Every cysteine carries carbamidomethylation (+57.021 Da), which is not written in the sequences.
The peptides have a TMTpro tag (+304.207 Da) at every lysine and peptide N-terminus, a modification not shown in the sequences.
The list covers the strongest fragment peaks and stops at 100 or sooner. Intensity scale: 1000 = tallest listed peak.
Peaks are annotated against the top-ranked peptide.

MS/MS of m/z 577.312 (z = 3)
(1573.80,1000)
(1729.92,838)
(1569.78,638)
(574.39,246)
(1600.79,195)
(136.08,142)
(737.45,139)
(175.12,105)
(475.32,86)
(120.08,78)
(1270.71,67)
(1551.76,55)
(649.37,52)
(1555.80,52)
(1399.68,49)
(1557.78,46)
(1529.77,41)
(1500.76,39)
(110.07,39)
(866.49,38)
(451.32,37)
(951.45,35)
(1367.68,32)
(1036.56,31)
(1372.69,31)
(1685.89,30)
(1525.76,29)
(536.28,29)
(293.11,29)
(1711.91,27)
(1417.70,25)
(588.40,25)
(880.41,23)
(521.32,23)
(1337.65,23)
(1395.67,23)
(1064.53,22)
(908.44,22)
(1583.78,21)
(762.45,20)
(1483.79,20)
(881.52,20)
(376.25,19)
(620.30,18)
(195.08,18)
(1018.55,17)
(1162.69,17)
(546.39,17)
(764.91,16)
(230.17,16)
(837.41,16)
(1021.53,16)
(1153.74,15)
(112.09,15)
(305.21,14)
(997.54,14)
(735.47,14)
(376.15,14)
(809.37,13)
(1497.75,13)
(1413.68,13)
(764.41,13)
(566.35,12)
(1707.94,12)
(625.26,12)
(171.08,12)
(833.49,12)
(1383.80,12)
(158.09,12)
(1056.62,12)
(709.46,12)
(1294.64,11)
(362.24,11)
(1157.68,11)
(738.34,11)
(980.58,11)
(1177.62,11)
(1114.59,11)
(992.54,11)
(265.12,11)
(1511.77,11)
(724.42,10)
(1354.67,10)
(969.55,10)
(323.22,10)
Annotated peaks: nothing assigned
First choice: unidentified
Neutral mass: 1728.914 Da

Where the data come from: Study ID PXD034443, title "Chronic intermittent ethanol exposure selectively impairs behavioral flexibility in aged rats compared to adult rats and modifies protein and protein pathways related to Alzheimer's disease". The sample was obtained from Rattus norvegicus. The sample: material: hippocampus; time: young adult (8 weeks old at start); tmt mix: ethanol gavage and water gavage rats; fraction: 17. Peptides were produced with trypsin as the protease. Source instrument: Q Exactive HF.